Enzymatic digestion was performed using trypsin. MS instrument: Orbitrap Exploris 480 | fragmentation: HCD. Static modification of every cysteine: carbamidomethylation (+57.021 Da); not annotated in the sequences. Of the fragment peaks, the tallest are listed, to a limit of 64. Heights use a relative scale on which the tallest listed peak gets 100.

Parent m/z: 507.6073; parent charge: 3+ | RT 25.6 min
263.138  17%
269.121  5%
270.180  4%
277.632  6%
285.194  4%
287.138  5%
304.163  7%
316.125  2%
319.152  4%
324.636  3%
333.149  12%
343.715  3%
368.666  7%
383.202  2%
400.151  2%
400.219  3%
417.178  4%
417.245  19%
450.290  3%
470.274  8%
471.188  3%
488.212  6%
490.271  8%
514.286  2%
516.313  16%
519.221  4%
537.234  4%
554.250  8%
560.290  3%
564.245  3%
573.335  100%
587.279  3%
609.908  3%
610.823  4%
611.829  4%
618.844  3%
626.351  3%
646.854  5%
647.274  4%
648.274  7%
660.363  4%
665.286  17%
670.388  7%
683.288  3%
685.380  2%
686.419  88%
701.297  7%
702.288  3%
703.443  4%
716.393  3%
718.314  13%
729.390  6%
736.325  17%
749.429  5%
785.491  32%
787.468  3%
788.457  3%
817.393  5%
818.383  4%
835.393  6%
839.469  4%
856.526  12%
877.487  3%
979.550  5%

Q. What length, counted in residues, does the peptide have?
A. Peptide length = 14 residues.

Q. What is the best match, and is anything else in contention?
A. {"TFSSNQAVLGVIER": "99%"}

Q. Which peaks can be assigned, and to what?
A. 270.18 (VLG internal) | 287.14 (y2-NH3) | 304.16 (y2) | 343.72 (y6²⁺) | 400.22 (y3-NH3) | 417.25 (y3) | 516.31 (y4) | 519.22 (b5-H2O) | 537.23 (b5) | 573.34 (y5) | 647.27 (b6-H2O) | 665.29 (b6) | 686.42 (y6) | 718.31 (b7-H2O) | 736.33 (b7) | 785.49 (y7) | 817.39 (b8-H2O) | 835.39 (b8) | 856.53 (y8)

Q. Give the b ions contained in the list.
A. b5, b6, b7 and b8.

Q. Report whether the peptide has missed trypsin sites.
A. Count: 0.